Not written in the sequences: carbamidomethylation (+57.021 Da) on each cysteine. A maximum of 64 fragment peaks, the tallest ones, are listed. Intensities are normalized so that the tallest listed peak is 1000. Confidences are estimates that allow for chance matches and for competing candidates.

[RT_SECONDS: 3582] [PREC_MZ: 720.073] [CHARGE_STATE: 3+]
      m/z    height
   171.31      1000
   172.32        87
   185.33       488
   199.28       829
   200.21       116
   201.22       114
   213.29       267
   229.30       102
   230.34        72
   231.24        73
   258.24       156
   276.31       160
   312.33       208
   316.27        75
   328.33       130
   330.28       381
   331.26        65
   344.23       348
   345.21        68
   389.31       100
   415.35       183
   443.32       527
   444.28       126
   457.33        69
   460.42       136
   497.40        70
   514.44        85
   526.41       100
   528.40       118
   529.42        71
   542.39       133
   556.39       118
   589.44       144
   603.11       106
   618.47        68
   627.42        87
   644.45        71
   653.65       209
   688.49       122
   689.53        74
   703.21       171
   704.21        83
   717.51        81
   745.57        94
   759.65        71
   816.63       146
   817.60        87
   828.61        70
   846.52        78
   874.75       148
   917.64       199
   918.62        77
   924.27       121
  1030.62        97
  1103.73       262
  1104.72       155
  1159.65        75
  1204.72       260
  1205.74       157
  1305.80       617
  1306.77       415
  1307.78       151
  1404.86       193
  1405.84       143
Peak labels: 171.31 [a2+] | 199.28 [b2+] | 258.24 [y2-H2O+] | 276.31 [y2+] | 312.33 [b3+] | 389.31 [y3+] | 443.32 [y4-NH3+] | 444.28 [y4-NH3+ M+1] | 460.42 [y4+] | 526.41 [b5+] | 528.40 [b10++] | 589.44 [y5+] | 603.11 [y11++] | 644.45 [y12-H2O++] | 653.65 [y12++] | 688.49 [y6+] | 703.21 [y13++] | 759.65 [y14++] | 816.63 [y7+] | 817.60 [y7+ M+1] | 874.75 [y16++] | 917.64 [y8+] | 918.62 [y8+ M+1] | 924.27 [y17++] | 1103.73 [y10+] | 1104.72 [y10+ M+1] | 1204.72 [y11+] | 1205.74 [y11+ M+1] | 1305.80 [y12+] | 1306.77 [y12+ M+1] | 1404.86 [y13+] | 1405.84 [y13+ M+1]
Proposed peptides:
- VVIVDDLVTTGETKVEAIEK: 0.99
Chemical formula: C95H164N22O34
Share of listed intensity explained: 64%
Cleavages seen: 16 of 19
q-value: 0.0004
Organism: Trypanosoma brucei
Measured neutral mass: 2157.197 Da
Residues whose order the peaks leave open: G11-E12, E19-K20

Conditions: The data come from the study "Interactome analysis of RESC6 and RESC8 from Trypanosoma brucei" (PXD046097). This sample is of Trypanosoma brucei origin. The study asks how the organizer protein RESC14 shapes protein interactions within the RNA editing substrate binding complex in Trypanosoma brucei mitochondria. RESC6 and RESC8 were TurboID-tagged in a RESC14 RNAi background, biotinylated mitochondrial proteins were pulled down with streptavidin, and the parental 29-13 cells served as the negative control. Biotin labelling (100 µM, 20 min), mitochondrial isolation, streptavidin bead pulldown, SDS-aided on-bead precipitation and trypsin digestion; nano-LC on a 65 cm CSH C18 column, Orbitrap Fusion Lumos, DDA with HCD and ion trap MS2. The proteins were cleaved with trypsin. Fragment spectra were generated by HCD and measured on Orbitrap Fusion Lumos. MS2 resolution: low (0.5 m/z tolerance).